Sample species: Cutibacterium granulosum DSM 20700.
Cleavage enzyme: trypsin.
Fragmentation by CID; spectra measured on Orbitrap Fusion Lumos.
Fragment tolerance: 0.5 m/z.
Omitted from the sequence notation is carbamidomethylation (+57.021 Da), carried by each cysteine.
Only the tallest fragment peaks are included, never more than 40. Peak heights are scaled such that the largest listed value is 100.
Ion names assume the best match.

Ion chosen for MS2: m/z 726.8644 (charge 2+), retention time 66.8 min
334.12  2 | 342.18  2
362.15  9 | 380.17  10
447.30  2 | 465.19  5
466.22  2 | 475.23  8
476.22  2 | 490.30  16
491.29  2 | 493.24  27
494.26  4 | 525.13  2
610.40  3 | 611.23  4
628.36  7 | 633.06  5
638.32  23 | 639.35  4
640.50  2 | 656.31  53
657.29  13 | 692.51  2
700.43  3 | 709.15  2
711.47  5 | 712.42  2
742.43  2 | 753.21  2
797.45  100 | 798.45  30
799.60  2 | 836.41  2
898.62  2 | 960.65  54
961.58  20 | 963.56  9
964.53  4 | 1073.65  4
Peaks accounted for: 490.30 y4 | 700.43 y6 | 797.45 y7 | 960.65 y8 | 1073.65 y9 | 380.17 b3 | 493.24 b4 | 656.31 b5 | 963.56 b8 | 362.15 b3-H2O | 475.23 b4-H2O | 638.32 b5-H2O | 465.19 a4 | 628.36 a5 | 491.29 y4 isotope | 494.26 b4 isotope | 657.29 b5 isotope | 798.45 y7 isotope | 961.58 y8 isotope | 964.53 b8 isotope
Putative IDs:
  N(deam)TYIYPPLPSMR - 0.85
Modified residues: deamidation on N1 | Chemical formula: C67H101N15O19S | Precursor error: +1.6 ppm | Matched intensity: 89% | Cleavages seen: 5 of 11 | From protein: methylmalonyl-CoA mutase (H641_07687, U1GFN7) | Position in protein: 208-219 | Species: Cutibacterium granulosum | Observed mass: 1451.714 Da | Residues whose order the peaks leave open: N1-Y3, P7-L8, P9-R12